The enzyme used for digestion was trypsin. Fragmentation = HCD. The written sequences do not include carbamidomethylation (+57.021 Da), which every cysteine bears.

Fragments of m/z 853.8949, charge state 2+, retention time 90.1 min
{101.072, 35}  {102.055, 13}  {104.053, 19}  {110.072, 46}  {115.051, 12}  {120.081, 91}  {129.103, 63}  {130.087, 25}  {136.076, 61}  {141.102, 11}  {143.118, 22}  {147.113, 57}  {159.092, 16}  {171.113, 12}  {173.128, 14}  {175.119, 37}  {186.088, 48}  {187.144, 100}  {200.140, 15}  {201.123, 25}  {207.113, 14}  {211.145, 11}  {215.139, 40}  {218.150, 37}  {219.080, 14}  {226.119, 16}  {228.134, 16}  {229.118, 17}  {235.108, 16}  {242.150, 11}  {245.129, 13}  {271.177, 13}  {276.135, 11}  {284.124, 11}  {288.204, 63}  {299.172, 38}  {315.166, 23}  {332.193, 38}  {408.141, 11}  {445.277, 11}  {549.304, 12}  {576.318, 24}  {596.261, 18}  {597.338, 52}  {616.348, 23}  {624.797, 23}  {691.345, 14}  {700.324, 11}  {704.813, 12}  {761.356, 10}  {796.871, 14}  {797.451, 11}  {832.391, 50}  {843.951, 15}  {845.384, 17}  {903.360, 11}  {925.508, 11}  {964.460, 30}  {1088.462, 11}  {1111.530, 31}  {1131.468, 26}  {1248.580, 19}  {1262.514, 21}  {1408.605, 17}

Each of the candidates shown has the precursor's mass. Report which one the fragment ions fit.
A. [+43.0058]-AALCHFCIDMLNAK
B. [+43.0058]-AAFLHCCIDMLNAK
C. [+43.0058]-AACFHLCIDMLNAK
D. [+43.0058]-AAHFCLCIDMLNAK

Result: A, [+43.0058]-AALCHFCIDMLNAK. Tally of matched b and y ions: 20 for A, 14 for B, 14 for C and 14 for D.

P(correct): 99%
Fragment annotation:
| m/z | ion |
|---|---|
| 147.113 | y1 |
| 218.150 | y2 |
| 332.193 | y3 |
| 445.277 | y4 |
| 576.318 | y5 |
| 691.345 | y6 |
| 964.460 | y8 |
| 1111.530 | y9 |
| 1248.580 | y10 |
| 624.797 | y10(2+) |
| 704.813 | y11(2+) |
| 761.356 | y12(2+) |
| 796.871 | y13(2+) |
| 115.051 | b1 |
| 186.088 | b2 |
| 299.172 | b3 |
| 596.261 | b5 |
| 903.360 | b7 |
| 1131.468 | b9 |
| 1262.514 | b10 |
| 129.103 | y1-18 |
| 130.087 | y1-17 |
| 200.140 | y2-18 |
| 201.123 | y2-17 |
| 315.166 | y3-17 |
| 271.177 | a3 |
| 845.384 | precursor-17(2+) |
| 228.134 | internal LN |
| 229.118 | internal ID |
| 104.053 | immonium M |
| 110.072 | immonium H |
| 120.081 | immonium F |